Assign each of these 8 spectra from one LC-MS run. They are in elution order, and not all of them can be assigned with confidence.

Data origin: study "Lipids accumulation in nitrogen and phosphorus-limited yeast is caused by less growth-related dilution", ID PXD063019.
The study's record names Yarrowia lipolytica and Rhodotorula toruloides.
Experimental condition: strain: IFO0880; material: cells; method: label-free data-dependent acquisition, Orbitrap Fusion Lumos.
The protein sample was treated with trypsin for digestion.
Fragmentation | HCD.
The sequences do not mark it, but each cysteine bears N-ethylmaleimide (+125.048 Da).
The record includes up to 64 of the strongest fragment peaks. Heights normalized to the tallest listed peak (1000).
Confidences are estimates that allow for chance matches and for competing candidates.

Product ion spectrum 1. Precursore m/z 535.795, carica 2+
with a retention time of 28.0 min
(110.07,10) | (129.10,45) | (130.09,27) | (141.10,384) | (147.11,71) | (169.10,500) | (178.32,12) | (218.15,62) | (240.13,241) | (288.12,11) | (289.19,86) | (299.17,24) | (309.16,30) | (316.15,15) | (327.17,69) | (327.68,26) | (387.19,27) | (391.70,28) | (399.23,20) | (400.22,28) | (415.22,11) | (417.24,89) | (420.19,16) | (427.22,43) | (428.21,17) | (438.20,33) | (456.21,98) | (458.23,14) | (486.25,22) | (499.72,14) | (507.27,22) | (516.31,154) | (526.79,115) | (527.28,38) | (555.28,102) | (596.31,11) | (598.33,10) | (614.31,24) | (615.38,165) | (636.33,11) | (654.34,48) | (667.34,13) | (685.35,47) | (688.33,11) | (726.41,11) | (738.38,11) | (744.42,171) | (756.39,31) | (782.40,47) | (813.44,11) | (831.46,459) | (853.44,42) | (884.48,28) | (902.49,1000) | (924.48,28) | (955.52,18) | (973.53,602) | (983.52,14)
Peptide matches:
1) PAASEVVQAAK: 90%
Formula: C46H79N13O16 | Theoretical neutral mass: 1069.5768 Da | Share of listed intensity explained: 93% | Residues the ladder does not order: none
Fragment matches:
y(1)	147.11
y(2)	218.15
y(3)	289.19
y(4)	417.24
y(5)	516.31
y(6)	615.38
y(7)	744.42
y(8)	831.46
y(9)	902.49
y(10)	973.53
b(2)	169.10
b(3)	240.13
b(4)	327.17
b(5)	456.21
b(6)	555.28
b(7)	654.34
b(8)	782.40
b(9)	853.44
b(10)	924.48
y(1)-H2O	129.10
y(1)-NH3	130.09
y(4)-H2O	399.23
y(4)-NH3	400.22
y(7)-H2O	726.41
y(8)-H2O	813.44
y(9)-H2O	884.48
y(10)-H2O	955.52
b(4)-H2O	309.16
b(5)-H2O	438.20
b(7)-H2O	636.33
a(2)	141.10
a(4)	299.17
a(5)	428.21
precursor-H2O^2	526.79
precursor-NH3^2	527.28
internal-ASE	288.12
internal-SEV	316.15
internal-ASEV	387.19
internal-SEVV	415.22

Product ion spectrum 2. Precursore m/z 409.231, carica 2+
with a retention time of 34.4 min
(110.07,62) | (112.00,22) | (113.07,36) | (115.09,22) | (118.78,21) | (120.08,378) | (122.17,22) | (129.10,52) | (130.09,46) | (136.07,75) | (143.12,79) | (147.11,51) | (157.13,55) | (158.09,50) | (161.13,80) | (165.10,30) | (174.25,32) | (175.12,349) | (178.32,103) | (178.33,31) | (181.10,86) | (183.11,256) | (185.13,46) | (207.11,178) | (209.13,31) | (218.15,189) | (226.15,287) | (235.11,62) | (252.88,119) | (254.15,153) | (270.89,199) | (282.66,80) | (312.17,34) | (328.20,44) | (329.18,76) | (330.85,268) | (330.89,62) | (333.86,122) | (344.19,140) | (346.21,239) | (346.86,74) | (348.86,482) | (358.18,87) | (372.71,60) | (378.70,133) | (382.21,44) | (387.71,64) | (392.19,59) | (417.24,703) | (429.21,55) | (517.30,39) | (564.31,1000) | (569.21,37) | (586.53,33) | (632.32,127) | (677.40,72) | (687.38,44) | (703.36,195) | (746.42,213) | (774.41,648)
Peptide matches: unidentified

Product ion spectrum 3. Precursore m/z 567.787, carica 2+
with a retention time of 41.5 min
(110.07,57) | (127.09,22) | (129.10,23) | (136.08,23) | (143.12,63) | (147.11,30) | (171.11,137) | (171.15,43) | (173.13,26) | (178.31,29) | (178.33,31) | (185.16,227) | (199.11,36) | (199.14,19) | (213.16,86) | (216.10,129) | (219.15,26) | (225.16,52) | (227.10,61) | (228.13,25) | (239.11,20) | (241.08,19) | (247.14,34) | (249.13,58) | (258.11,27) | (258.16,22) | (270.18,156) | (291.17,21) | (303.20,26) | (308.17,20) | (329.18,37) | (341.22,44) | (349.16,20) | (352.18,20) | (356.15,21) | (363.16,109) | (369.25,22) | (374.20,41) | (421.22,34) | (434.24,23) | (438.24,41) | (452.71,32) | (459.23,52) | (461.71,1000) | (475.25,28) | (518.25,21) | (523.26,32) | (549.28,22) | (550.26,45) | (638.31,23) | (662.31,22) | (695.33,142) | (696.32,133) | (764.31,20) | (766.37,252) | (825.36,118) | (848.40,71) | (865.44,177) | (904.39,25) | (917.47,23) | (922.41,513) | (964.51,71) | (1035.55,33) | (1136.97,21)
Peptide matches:
1) VLPEEEFGSK: 98%
Formula: C51H79N11O18 | Theoretical neutral mass: 1133.5605 Da | Share of listed intensity explained: 49% | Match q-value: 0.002 | Residues the ladder does not order: G8-S9
Fragment matches:
y(1)	147.11
y(3)	291.17
y(4)	438.24
y(6)	696.32
y(7)	825.36
y(8)	922.41
y(8)^2	461.71
y(9)^2	518.25
b(2)	213.16
y(1)-H2O	129.10
y(8)-H2O^2	452.71
a(2)	185.16
internal-PE-CO	199.11
internal-PE	227.10
internal-PEE	356.15

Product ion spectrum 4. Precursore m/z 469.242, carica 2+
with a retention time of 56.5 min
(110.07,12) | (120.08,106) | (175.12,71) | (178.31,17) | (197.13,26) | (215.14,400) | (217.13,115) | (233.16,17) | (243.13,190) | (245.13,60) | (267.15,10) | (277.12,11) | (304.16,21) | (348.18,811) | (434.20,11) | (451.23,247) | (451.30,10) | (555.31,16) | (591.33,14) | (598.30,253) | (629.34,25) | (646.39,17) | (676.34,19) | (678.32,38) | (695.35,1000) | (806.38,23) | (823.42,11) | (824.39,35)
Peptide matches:
1) LEPFFER: 98%
Formula: C45H64N10O12 | Theoretical neutral mass: 936.4705 Da | Share of listed intensity explained: 95% | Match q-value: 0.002 | Residues the ladder does not order: none
Fragment matches:
y(1)	175.12
y(2)	304.16
y(3)	451.23
y(4)	598.30
y(5)	695.35
y(5)^2	348.18
y(6)	824.39
b(2)	243.13
y(3)-NH3	434.20
y(5)-NH3	678.32
y(6)-H2O	806.38
a(2)	215.14
internal-PF-CO	217.13
internal-PF	245.13
internal-FE	277.12
immonium F	120.08

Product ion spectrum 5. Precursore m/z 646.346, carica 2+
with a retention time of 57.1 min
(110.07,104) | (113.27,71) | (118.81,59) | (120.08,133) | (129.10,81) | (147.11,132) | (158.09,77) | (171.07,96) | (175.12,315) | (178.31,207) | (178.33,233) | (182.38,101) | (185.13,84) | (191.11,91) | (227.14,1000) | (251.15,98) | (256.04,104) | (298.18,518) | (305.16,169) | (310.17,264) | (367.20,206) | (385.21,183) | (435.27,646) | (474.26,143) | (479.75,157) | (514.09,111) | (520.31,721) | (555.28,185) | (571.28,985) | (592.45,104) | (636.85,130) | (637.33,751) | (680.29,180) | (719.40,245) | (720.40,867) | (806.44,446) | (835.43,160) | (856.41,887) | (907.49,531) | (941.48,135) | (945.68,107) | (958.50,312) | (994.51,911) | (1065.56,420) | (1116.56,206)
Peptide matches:
1) (+42.01)-ALASTSAQPLYK: 98%
Formula: C58H94N14O19 | Theoretical neutral mass: 1290.6820 Da | Share of listed intensity explained: 49% | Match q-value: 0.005 | Residues the ladder does not order: A1-L2, A7-Q8, P9-L10
Fragment matches:
y(1)	147.11
y(2)	310.17
y(4)	520.31
y(6)	719.40
y(7)	806.44
y(8)	907.49
y(9)	994.51
y(10)	1065.56
b(2)	227.14
b(3)	298.18
b(4)	385.21
y(1)-H2O	129.10
b(4)-H2O	367.20
b(6)-H2O	555.28
precursor-H2O^2	637.33
internal-LA	185.13

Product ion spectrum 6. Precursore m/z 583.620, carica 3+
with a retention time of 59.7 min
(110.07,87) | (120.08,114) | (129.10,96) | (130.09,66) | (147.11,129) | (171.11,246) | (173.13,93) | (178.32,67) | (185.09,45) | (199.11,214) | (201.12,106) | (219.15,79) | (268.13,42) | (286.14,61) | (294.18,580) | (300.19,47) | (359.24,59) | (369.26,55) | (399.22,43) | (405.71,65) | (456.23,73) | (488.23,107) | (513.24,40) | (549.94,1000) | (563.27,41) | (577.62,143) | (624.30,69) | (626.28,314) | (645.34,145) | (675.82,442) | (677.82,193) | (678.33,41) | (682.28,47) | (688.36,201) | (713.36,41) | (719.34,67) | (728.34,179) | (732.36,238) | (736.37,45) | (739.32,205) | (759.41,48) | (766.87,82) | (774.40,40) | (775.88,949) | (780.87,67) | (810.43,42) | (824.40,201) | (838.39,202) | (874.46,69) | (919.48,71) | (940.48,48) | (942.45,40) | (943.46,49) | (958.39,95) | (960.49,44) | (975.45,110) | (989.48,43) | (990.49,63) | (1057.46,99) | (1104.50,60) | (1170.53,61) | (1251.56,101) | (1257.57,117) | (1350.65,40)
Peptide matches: none found

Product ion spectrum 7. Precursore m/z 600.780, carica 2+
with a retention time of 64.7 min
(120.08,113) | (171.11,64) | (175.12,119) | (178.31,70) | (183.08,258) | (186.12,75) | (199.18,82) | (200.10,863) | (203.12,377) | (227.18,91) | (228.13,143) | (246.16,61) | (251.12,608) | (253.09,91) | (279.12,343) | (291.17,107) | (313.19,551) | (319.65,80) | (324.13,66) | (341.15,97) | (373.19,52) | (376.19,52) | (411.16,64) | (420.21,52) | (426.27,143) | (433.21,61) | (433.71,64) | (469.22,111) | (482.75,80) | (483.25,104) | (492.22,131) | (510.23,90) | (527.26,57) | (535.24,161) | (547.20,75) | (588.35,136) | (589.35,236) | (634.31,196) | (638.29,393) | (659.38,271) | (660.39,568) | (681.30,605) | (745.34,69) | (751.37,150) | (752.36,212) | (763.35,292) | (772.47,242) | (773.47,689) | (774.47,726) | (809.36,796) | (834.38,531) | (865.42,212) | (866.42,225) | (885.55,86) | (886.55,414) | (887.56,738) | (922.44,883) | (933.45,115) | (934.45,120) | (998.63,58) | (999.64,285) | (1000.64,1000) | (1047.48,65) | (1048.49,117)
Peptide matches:
1) FMLGAPDYMR: 90%
Formula: C54H81N13O14S2 | Theoretical neutral mass: 1199.5467 Da | Share of listed intensity explained: 23% | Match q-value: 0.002 | Residues the ladder does not order: F1-M2, G4-A5, P6-D7, Y8-M9
Fragment matches:
y(1)	175.12
y(3)	469.22
y(5)	681.30
y(5)^2	341.15
y(7)	809.36
y(8)	922.44
b(2)	279.12
a(2)	251.12
internal-MLGA	373.19
immonium F	120.08
Probably mixed in: DHASVQINVAEVDESGK (3+, m/z 599.96): b(2) 253.09, y(3) 291.17, b(3) 324.13, b(4) 411.16, y(4) 420.21, b(5) 510.23, y(5) 535.24, y(6) 634.31, b(6) 638.29, b(7) 751.37, y(7) 763.35, y(8) 834.38, b(8) 865.42, y(9) 933.45

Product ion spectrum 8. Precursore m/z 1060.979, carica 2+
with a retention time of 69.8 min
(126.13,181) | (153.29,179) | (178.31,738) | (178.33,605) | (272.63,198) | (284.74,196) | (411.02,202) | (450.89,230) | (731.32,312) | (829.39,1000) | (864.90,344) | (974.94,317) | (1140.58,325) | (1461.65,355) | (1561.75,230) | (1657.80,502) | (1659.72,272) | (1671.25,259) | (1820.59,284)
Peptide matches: unassigned